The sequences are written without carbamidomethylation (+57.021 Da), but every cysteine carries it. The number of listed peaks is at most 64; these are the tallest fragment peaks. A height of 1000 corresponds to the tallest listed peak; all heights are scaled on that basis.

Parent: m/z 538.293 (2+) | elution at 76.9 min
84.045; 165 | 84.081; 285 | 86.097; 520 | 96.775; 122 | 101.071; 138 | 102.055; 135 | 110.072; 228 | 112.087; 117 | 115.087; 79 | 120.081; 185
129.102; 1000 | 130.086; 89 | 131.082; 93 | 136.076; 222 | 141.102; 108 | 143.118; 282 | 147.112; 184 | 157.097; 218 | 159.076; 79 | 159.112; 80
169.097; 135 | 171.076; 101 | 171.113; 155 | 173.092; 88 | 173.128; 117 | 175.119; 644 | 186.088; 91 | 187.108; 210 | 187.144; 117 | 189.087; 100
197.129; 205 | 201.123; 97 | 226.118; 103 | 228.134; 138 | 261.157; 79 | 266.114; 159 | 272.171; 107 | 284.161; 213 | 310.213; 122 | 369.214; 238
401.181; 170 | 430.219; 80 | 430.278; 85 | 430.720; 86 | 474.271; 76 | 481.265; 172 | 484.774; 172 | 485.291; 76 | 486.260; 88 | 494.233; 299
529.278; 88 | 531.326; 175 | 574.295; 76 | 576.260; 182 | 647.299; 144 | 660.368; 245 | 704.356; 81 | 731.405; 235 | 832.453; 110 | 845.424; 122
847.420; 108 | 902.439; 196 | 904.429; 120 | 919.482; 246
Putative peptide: GVSTAETGVVR, near certain
Formula: C44H78N14O17
Intensity explained: 32%
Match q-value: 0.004
Peptide ends: one end was not made by the enzyme
Order not fixed by the main ion series: G1-V2, G8-V10
Interpreted peaks: immonium E-H2O = 84.045, immonium E = 102.055, immonium R-NH3 = 112.087, a2 = 129.102, b2 = 157.097, y1 = 175.119, b3-H2O = 226.118, y4 = 430.278, y5 = 531.326, y6 = 660.368, y7 = 731.405, y8 = 832.453, y9 = 919.482

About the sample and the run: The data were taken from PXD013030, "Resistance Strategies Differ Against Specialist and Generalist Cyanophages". Sample conditions: organism: Synechococcus; treatment: cyanophage infection. The protease used was trypsin. The mass spectrometer used was Q Exactive, with HCD as the fragmentation method.